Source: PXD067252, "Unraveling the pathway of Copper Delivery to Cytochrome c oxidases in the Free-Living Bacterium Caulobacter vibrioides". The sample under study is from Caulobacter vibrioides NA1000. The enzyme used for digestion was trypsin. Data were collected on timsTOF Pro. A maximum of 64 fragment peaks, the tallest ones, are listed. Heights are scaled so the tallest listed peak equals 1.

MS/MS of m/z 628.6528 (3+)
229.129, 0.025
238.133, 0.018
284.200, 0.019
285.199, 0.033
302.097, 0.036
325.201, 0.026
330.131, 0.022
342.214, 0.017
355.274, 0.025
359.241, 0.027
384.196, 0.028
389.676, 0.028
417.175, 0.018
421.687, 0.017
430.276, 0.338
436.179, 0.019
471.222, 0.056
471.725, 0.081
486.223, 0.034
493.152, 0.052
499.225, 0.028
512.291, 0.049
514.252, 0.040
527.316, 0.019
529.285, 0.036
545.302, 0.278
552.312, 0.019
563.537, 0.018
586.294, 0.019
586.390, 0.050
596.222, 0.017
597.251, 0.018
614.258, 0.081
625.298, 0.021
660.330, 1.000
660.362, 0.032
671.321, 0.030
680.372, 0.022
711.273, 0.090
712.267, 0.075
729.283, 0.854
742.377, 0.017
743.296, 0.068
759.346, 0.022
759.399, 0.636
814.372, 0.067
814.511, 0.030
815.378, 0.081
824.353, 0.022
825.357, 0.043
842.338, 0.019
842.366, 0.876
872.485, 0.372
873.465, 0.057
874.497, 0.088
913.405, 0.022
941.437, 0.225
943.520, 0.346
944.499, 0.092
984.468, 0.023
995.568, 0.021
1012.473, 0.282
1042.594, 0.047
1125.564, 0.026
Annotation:
  229.129 y2-NH3+
  302.097 internal DDA
  330.131 internal VDD
  342.214 y3-NH3+
  359.241 y3+
  421.687 b7++
  430.276 y4+
  471.222 b8++
  499.225 b4+
  545.302 y5+
  614.258 b5+
  660.330 y6+
  711.273 b6-H2O+
  729.283 b6+
  742.377 y7-NH3+
  759.399 y7+
  814.372 a7+
  824.353 b7-H2O+
  842.366 b7+
  872.485 y8+
  941.437 b8+
  943.520 y9+
  1012.473 b9+
  1042.594 y10+
  1125.564 b10+
What it could be:
- HVFDDDIVALVDDALAR | 99%
Error: -3.1 ppm | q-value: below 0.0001 | Source protein: 2-isopropylmalate synthase (leuA, B8H607) | Residues the ladder does not order: H1-D4, L15-R17